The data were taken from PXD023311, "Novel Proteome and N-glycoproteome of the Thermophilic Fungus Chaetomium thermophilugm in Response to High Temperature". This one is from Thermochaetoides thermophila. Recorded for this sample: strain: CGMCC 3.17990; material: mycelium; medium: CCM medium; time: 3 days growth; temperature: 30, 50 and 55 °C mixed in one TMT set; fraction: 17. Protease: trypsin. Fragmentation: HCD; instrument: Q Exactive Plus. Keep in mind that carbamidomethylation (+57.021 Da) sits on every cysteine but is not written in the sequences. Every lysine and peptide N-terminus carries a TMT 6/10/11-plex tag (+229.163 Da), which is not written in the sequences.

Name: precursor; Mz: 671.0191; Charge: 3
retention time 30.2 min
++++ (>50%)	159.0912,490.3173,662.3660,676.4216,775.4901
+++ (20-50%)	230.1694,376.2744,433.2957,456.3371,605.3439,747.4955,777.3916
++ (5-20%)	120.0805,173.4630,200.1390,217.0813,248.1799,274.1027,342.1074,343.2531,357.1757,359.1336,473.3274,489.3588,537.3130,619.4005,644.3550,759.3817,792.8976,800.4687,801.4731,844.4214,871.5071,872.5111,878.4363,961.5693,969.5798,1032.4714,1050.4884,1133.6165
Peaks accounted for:
y1 376.2744
y2 433.2957
y3 490.3173
y4 605.3439
y5 662.3660
y6 777.3916
y7 878.4363
y9 1050.4884
b1 343.2531
b2 456.3371
b3 619.4005
b4 676.4216
b5 775.4901
b6 961.5693
b8 1133.6165
y5-H2O 644.3550
y6-H2O 759.3817
y9-H2O 1032.4714
a5 747.4955
internal DT 217.0813
internal GDT 274.1027
internal WGD 359.1336
Imm-W 159.0912
cleaved tag 230.1694
Top hit: LIYGVWGDTN(+0.98)GDGGK [confident, 99%]
Mods: deamidation on N10; Chemical formula: C85[13C]8H141N19[15N]2O28; Monoisotopic mass: 2010.0464 Da; Share of listed intensity explained: 81%; Source protein: Endo-chitosanase (CTHT_0036340, G0S7C3); Organism: Chaetomium thermophilum; Neutral mass: 2010.035 Da; Order not shown by the fragments: G7-D8